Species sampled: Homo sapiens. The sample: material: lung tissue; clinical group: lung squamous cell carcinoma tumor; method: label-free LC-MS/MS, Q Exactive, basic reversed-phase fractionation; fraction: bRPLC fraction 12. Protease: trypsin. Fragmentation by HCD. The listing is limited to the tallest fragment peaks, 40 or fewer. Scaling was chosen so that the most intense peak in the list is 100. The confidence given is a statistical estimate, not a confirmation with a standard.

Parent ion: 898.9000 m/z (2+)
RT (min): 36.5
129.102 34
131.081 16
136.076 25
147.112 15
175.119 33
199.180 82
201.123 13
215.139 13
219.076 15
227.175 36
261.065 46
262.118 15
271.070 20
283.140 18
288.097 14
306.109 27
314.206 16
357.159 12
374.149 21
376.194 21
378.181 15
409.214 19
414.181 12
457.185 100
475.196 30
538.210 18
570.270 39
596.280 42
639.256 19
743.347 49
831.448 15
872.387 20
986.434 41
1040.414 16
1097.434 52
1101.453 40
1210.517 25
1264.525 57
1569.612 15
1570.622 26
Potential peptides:
  (ac)-GC(cam)ITIIGGGDTATC(cam)C(cam)AK	0.90
Mods: acetylation on the N-terminus, carbamidomethylation on C2, carbamidomethylation on C14 and carbamidomethylation on C15 | Molecular formula: C71H121N21O27S3 | Monoisotopic mass: 1795.7903 Da | Mass error: -2.7 ppm | Share of listed intensity explained: 18% | Cleavages seen: 7 of 16 | Measured neutral mass: 1795.785 Da
Ion assignments:
129.102 34 "y1-18"
131.081 16 "none"
136.076 25 "none"
147.112 15 "y1"
175.119 33 "none"
199.180 82 "none"
201.123 13 "y2-17"
215.139 13 "none"
219.076 15 "none"
227.175 36 "none"
261.065 46 "none"
262.118 15 "none"
271.070 20 "none"
283.140 18 "none"
288.097 14 "none"
306.109 27 "none"
314.206 16 "none"
357.159 12 "none"
374.149 21 "none"
376.194 21 "none"
378.181 15 "y3"
409.214 19 "none"
414.181 12 "none"
457.185 100 "none"
475.196 30 "none"
538.210 18 "y4"
570.270 39 "none"
596.280 42 "none"
639.256 19 "y5"
743.347 49 "none"
831.448 15 "none"
872.387 20 "none"
986.434 41 "none"
1040.414 16 "y10"
1097.434 52 "y11"
1101.453 40 "none"
1210.517 25 "y12"
1264.525 57 "none"
1569.612 15 "none"
1570.622 26 "none"